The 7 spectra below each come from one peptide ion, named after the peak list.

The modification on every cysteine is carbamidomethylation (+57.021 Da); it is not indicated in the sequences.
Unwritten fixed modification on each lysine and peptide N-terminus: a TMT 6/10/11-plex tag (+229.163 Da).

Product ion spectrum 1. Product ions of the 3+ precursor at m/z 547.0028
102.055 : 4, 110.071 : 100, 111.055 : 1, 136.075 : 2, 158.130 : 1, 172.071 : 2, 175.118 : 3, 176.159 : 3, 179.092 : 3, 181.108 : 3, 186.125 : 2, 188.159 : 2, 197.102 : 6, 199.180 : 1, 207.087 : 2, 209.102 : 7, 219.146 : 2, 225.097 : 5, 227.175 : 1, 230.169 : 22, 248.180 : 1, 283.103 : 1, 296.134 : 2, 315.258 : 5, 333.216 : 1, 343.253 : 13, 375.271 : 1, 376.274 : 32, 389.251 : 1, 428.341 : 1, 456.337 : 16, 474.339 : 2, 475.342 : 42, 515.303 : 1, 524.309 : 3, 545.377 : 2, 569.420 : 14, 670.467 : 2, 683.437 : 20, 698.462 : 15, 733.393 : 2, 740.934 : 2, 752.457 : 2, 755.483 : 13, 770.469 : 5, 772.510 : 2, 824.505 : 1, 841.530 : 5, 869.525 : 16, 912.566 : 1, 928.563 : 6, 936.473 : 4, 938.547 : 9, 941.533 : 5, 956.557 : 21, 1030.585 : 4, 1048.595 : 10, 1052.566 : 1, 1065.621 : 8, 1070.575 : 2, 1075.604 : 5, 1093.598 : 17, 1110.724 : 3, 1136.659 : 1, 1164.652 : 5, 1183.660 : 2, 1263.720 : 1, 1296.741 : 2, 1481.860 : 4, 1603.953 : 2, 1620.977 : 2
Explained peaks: 102.055 is imm. E | 110.071 is imm. H | 172.071 is internal-GN | 181.108 is internal-HA-28 | 197.102 is internal-SH-28 | 199.180 is internal-IL-28 | 207.087 is internal-SH-18 | 209.102 is internal-HA | 225.097 is internal-SH | 227.175 is internal-IL | 230.169 is cleaved tag | 296.134 is internal-SHA | 315.258 is a1 | 343.253 is b1 | 376.274 is y1 | 428.341 is a2 | 456.337 is b2 | 475.342 is y2 | 569.420 is b3 | 670.467 is a4 | 683.437 is y4 | 698.462 is b4 | 752.457 is y5-18 | 755.483 is b5 | 770.469 is y5 | 841.530 is a6 | 869.525 is b6 | 928.563 is a7 | 938.547 is b7-18 | 941.533 is y7 | 956.557 is b7 | 1052.566 is y8-18 | 1070.575 is y8 | 1075.604 is b8-18 | 1136.659 is a9 | 1164.652 is b9 | 1183.660 is y9 | 1263.720 is b10 | 1296.741 is y10
Ranked matches:
1. IILEGNSHAVK | almost certain
Precursor neutral mass: 1637.987 Da

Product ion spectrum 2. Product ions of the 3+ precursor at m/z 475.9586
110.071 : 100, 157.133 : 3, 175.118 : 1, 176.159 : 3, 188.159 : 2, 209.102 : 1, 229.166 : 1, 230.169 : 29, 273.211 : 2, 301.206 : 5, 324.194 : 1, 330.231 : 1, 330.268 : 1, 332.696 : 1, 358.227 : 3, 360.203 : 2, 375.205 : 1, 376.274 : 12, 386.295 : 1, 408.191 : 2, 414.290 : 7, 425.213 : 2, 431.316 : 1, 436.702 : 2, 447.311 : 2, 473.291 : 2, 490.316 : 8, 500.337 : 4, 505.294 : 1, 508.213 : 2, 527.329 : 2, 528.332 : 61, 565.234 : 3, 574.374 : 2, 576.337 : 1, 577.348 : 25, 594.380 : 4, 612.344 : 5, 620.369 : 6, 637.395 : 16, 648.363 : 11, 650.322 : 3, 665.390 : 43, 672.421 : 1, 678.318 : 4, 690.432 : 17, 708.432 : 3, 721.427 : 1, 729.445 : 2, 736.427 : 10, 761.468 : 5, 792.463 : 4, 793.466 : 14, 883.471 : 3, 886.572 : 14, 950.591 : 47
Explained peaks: 110.071 is imm. H | 209.102 is internal-HA | 230.169 is cleaved tag | 273.211 is a1 | 301.206 is b1 | 324.194 is b4-18(2+) | 360.203 is b5-17(2+) | 376.274 is y1 | 386.295 is a2 | 414.290 is b2 | 473.291 is y2-17 | 490.316 is y2 | 500.337 is a3 | 528.332 is b3 | 577.348 is y3 | 637.395 is a4 | 648.363 is b4-17 | 665.390 is b4 | 672.421 is y4-18 | 690.432 is y4 | 708.432 is a5 | 736.427 is b5 | 761.468 is y5
Ranked matches:
1. AINHALSNK | almost certain
Precursor neutral mass: 1424.854 Da

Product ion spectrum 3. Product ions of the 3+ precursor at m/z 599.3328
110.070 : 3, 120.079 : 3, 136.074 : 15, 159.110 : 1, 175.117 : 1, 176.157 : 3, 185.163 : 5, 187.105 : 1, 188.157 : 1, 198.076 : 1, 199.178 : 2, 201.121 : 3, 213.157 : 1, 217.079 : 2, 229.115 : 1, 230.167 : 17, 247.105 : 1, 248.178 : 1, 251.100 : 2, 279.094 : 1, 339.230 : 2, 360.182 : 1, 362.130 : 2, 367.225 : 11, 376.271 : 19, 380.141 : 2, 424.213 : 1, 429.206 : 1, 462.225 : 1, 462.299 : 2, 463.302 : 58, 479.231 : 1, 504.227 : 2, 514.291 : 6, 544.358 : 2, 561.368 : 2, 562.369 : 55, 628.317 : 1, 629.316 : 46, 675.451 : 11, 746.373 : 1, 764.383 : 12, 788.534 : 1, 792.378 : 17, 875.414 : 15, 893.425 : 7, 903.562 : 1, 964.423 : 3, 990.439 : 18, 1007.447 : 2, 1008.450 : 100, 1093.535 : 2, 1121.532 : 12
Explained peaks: 110.070 is imm. H | 120.079 is imm. F | 136.074 is imm. Y | 159.110 is internal-VS-28 | 185.163 is internal-IV-28 | 187.105 is internal-VS | 201.121 is internal-DL-28 | 213.157 is internal-IV | 217.079 is internal-TD | 229.115 is internal-DL | 230.167 is cleaved tag | 251.100 is internal-DY-28 | 279.094 is internal-DY | 339.230 is a1 | 362.130 is internal-DYT-18 | 367.225 is b1 | 376.271 is y1 | 380.141 is internal-DYT | 463.302 is y2 | 514.291 is b2 | 544.358 is y3-18 | 562.369 is y3 | 629.316 is b3 | 675.451 is y4 | 764.383 is a4 | 788.534 is y5 | 792.378 is b4 | 875.414 is b5-18 | 893.425 is b5 | 903.562 is y6 | 990.439 is b6-18 | 1008.450 is b6 | 1093.535 is a7 | 1121.532 is b7
Ranked matches:
1. HFDYTDLIVSK | almost certain
Precursor neutral mass: 1794.977 Da

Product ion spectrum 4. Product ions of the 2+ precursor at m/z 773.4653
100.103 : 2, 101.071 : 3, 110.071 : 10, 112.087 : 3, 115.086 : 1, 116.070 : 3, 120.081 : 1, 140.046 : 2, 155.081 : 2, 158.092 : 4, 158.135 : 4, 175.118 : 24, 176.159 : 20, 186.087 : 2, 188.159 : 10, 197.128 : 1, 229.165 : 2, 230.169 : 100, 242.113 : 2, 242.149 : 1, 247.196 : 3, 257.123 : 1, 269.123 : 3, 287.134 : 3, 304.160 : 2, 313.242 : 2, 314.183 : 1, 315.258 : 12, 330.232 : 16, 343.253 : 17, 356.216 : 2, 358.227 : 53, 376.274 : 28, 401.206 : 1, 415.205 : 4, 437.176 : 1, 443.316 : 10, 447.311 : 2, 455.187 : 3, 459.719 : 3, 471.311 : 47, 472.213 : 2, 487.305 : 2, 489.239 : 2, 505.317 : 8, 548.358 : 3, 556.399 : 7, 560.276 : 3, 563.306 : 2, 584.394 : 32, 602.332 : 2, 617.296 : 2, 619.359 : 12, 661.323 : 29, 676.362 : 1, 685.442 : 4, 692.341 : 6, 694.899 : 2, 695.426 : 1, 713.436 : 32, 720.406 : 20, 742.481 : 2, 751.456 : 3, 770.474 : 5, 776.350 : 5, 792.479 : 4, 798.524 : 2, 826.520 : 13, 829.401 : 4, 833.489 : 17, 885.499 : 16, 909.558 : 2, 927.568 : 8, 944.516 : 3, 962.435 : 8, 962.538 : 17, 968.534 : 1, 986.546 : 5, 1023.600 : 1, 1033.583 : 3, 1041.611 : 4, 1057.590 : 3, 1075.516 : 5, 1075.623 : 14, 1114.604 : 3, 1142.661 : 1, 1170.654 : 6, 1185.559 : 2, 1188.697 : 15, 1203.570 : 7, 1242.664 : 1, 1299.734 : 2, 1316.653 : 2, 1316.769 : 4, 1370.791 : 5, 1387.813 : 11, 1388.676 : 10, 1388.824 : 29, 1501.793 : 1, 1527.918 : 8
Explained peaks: 101.071 is imm. Q | 230.169 is cleaved tag | 330.232 is a1 | 356.216 is internal-LLE | 358.227 is b1 | 376.274 is y1 | 443.316 is a2 | 471.311 is b2 | 487.305 is y2-18 | 505.317 is y2 | 556.399 is a3 | 584.394 is b3 | 602.332 is y3-17 | 619.359 is y3 | 685.442 is a4 | 695.426 is b4-18 | 713.436 is b4 | 720.406 is y4 | 798.524 is a5 | 826.520 is b5 | 833.489 is y5 | 909.558 is b6-18 | 927.568 is b6 | 944.516 is y6-18 | 962.538 is y6 | 1023.600 is b7-18 | 1041.611 is b7 | 1075.623 is y7 | 1142.661 is a8 | 1170.654 is b8 | 1188.697 is y8
Ranked matches:
1. QLLELTNEK | almost certain
Precursor neutral mass: 1544.916 Da

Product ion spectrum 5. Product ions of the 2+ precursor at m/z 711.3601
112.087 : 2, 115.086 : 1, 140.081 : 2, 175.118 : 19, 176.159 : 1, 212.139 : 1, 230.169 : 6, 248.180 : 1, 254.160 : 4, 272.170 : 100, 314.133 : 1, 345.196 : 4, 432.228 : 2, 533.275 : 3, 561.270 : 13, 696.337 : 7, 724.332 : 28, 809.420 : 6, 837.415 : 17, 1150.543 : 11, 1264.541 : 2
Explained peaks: 112.087 is imm. R-17 | 175.118 is y1 | 230.169 is cleaved tag | 254.160 is y2-18 | 272.170 is y2 | 314.133 is internal-PTD | 345.196 is b1 | 432.228 is b2 | 533.275 is a3 | 561.270 is b3 | 696.337 is a4 | 724.332 is b4 | 809.420 is a5 | 837.415 is b5 | 1150.543 is b8
Ranked matches:
1. DSEYIPTDPR | almost certain
Precursor neutral mass: 1420.706 Da

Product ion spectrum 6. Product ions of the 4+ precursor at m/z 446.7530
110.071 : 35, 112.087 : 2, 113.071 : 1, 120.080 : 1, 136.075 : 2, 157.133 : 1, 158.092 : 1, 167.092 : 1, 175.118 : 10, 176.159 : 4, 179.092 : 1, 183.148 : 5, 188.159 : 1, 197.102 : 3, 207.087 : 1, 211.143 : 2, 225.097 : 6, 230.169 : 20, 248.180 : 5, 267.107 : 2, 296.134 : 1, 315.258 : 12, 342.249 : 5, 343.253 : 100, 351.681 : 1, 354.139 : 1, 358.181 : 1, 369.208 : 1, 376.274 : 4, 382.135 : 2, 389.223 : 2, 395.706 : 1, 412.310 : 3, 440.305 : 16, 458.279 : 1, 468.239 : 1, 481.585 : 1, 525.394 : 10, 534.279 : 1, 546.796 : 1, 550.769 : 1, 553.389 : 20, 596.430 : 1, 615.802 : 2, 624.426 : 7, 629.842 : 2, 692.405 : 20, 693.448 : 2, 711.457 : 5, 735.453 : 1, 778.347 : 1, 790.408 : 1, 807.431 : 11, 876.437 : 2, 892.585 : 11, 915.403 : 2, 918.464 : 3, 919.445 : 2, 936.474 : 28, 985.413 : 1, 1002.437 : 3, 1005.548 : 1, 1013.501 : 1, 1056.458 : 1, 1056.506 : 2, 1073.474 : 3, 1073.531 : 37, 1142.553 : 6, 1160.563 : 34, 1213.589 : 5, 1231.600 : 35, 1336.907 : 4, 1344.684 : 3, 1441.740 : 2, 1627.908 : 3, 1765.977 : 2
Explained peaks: 110.071 is imm. H | 112.087 is imm. R-17 | 158.092 is y1-17 | 175.118 is y1 | 183.148 is internal-PI-28 | 197.102 is internal-SH-28 | 207.087 is internal-SH-18 | 211.143 is internal-PI | 225.097 is internal-SH | 230.169 is cleaved tag | 267.107 is internal-HE | 296.134 is internal-ASH | 315.258 is a1 | 343.253 is b1 | 354.139 is internal-SHE | 382.135 is internal-HED | 395.706 is y4-17(2+) | 412.310 is a2 | 440.305 is b2 | 525.394 is a3 | 546.796 is b8(2+) | 553.389 is b3 | 596.430 is a4 | 624.426 is b4 | 692.405 is y3 | 693.448 is b5-18 | 711.457 is b5 | 790.408 is y4-17 | 807.431 is y4 | 918.464 is y5-18 | 919.445 is y5-17 | 936.474 is y5 | 1056.506 is y6-17 | 1073.531 is y6 | 1142.553 is y7-18 | 1160.563 is y7 | 1213.589 is y8-18 | 1231.600 is y8 | 1344.684 is y9 | 1441.740 is y10
Ranked matches:
1. IPIASHEDCKR | almost certain
Precursor neutral mass: 1782.983 Da

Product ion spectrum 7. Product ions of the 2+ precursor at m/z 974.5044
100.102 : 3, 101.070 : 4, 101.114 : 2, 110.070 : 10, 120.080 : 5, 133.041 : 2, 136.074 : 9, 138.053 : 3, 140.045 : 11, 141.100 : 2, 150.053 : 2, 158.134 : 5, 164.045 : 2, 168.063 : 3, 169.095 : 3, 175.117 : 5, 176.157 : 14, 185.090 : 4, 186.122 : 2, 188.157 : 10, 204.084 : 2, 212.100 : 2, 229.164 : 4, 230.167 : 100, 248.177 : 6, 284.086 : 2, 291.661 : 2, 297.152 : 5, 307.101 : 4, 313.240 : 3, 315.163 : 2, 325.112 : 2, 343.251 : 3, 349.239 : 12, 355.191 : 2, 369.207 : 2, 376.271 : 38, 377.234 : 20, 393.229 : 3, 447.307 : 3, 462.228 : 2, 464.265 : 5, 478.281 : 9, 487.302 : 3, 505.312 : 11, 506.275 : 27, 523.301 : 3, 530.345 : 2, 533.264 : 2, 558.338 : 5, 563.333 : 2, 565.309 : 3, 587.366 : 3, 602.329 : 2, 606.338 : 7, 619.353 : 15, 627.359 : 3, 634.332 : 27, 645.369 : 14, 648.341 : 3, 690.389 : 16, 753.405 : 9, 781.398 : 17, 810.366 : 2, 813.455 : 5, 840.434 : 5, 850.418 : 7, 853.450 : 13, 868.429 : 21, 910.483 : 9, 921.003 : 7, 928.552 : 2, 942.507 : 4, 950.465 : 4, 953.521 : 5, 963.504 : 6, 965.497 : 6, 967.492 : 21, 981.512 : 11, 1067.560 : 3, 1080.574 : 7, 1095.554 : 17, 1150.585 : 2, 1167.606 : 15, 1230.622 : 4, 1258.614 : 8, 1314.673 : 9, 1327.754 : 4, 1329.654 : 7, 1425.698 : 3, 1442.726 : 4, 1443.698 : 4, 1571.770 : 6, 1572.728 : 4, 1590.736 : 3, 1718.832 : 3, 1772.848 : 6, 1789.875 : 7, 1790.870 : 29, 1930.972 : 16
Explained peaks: 101.070 is imm. Q | 120.080 is imm. F | 136.074 is imm. Y | 230.167 is cleaved tag | 297.152 is internal-SIN-18 | 315.163 is internal-SIN | 349.239 is a1 | 376.271 is y1 | 377.234 is b1 | 462.228 is internal-FSIN | 478.281 is a2 | 487.302 is y2-18 | 505.312 is y2 | 506.275 is b2 | 602.329 is y3-17 | 606.338 is a3 | 619.353 is y3 | 634.332 is b3 | 690.389 is y4 | 753.405 is a4 | 781.398 is b4 | 840.434 is a5 | 850.418 is b5-18 | 853.450 is y5 | 868.429 is b5 | 950.465 is y6-17 | 953.521 is a6 | 963.504 is b6-18 | 965.497 is precursor-18(2+) | 967.492 is y6 | 981.512 is b6 | 1067.560 is a7 | 1080.574 is y7 | 1095.554 is b7 | 1150.585 is y8-17 | 1167.606 is y8 | 1230.622 is a8 | 1258.614 is b8 | 1314.673 is y9 | 1329.654 is b9 | 1442.726 is y10 | 1443.698 is b10 | 1571.770 is y11 | 1572.728 is b11
Ranked matches:
1. FEQFSINYANEK | almost certain
Precursor neutral mass: 1946.994 Da

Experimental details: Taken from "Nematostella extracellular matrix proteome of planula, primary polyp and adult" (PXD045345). Source organism: Nematostella vectensis. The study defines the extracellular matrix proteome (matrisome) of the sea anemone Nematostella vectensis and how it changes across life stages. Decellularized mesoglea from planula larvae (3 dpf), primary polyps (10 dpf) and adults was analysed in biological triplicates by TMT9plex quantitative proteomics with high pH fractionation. Proteins were digested with trypsin. Source instrument: Q Exactive.